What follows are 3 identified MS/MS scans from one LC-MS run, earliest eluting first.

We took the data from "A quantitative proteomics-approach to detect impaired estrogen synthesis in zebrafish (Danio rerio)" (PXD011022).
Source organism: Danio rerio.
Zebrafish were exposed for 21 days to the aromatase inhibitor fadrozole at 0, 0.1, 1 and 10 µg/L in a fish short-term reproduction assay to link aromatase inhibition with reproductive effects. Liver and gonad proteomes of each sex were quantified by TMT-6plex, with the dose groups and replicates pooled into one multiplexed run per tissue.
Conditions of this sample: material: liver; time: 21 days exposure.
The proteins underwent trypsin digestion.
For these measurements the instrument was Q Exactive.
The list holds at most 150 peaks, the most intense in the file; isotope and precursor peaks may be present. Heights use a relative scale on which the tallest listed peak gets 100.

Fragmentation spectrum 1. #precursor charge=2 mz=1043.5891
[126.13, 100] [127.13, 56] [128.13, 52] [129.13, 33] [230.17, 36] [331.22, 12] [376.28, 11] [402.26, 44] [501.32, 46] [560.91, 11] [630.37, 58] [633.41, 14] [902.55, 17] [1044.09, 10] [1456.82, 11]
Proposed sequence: [+229.1629]-TAVEPALEGSPTAGSLK[+229.1629], 90%
Intensity explained: 96%
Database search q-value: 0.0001
Residues whose order the peaks leave open: P5-S10, P11-A13, G14-L16
Peak annotations:
reporter 126.13
reporter 127.13
reporter 128.13
reporter 129.13
intact tag 230.17
b1 331.22
y1 376.28
b2 402.26
b3 501.32
b4 630.37
y4 633.41
y7 902.55
y13 1456.82

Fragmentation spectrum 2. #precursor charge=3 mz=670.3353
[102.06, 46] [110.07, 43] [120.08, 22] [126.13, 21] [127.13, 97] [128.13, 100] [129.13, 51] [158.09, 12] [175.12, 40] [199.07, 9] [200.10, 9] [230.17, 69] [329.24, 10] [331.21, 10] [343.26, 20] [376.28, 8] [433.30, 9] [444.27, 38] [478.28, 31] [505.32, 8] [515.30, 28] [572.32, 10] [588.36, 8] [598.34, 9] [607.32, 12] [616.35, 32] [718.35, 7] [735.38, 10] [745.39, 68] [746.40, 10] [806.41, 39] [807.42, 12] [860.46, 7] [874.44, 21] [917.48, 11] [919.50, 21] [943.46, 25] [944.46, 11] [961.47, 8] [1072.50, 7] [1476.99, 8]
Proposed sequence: [+229.1629]-VDATEESELAQEFGVR, 99%
Intensity explained: 87%
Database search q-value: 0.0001
Residues whose order the peaks leave open: G14-V15
Peak annotations:
immonium E 102.06
immonium F 120.08
reporter 126.13
reporter 127.13
reporter 128.13
reporter 129.13
y1-NH3 158.09
y1 175.12
int. AQ 200.10
intact tag 230.17
b1 329.24
y3 331.21
b2 444.27
y4 478.28
b3 515.30
a4 588.36
b4-H2O 598.34
y5 607.32
b4 616.35
y6-NH3 718.35
y6 735.38
b5 745.39
b5 M+1 746.40
y7 806.41
y7 M+1 807.42
b6 874.44
y8 919.50
b7-H2O 943.46
b7-H2O M+1 944.46
b7 961.47
b8-H2O 1072.50

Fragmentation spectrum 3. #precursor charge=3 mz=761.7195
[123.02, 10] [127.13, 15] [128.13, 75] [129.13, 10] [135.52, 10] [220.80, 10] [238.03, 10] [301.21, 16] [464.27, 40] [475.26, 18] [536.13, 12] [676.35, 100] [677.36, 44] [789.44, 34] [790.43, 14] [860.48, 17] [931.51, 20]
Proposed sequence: [+229.1629]-AYPDLAALSDNYWVVSNR, 90%
Intensity explained: 85%
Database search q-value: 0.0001
Residues whose order the peaks leave open: P3-D4, L8-V14, V15-R18
Peak annotations:
reporter 127.13
reporter 128.13
reporter 129.13
b1 301.21
b2 464.27
y4 475.26
b4 676.35
b4 M+1 677.36
b5 789.44
b6 860.48
b7 931.51